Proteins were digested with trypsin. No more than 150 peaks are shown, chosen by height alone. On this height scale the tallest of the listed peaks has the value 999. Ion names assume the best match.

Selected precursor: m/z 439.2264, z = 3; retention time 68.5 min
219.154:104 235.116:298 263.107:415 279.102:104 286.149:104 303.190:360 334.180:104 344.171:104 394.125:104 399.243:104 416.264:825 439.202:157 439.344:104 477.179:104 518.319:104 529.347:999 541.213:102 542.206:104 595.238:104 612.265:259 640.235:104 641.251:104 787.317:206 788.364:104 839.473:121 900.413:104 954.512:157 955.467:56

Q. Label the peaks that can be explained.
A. a2 = 235.12, b2 = 263.11, internal DY = 279.10, y2-NH3 = 286.15, a3 = 334.18, b3-H2O = 344.17, y3-NH3 = 399.24, y3 = 416.26, b4 = 477.18, y4 = 529.35, b6 = 787.32, y6 = 839.47, b7 = 900.41, y7 = 954.51

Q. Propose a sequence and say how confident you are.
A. DFVDYFLIQR 0.99

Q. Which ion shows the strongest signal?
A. m/z 529.347 represents y4, namely the last 4 residues (LIQR), charge 1+.

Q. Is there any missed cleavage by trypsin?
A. Zero.

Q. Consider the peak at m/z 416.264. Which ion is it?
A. Identity of m/z 416.264: y3 - the last 3 residues (IQR), charge 1+.